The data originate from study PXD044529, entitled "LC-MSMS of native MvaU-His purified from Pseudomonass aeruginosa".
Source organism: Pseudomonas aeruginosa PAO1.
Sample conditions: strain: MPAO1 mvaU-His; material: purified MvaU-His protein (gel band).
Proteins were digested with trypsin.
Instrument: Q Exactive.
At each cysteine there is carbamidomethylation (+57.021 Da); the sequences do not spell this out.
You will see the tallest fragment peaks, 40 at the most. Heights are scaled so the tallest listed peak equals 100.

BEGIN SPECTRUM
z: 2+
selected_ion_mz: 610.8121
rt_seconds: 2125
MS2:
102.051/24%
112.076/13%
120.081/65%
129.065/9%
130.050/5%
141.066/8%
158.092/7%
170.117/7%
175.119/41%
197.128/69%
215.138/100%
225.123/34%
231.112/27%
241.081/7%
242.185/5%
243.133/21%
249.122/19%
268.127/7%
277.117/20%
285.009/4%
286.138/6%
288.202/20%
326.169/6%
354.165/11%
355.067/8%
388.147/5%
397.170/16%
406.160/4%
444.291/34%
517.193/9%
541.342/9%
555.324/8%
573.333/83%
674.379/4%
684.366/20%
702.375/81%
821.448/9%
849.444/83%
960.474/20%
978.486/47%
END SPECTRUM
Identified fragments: 175.119 = y1; 288.202 = y2; 444.291 = y3; 573.333 = y4; 702.375 = y5; 849.444 = y6; 978.486 = y7; 243.133 = b2; 158.092 = y1-NH3; 555.324 = y4-H2O; 684.366 = y5-H2O; 960.474 = y7-H2O; 225.123 = b2-H2O; 354.165 = b3-H2O; 215.138 = a2; 249.122 = EF-CO internal; 268.127 = EK[Formyl]-H2O internal; 277.117 = EF internal; 286.138 = EK[Formyl] internal; 388.147 = EFE-H2O internal; 406.160 = EFE internal; 120.081 = F immonium
Ranked matches:
  ELEFEEK[Formyl]LR	0.90
Modified residues: formylation on K7
Formula: C54H85N13O19
Intensity explained: 76%
Bonds covered: 7 of 8
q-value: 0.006
Protein match: MvaT (mvaT, Q9HW86)
Taxon: Pseudomonas aeruginosa
Residues the ladder does not order: E1-L2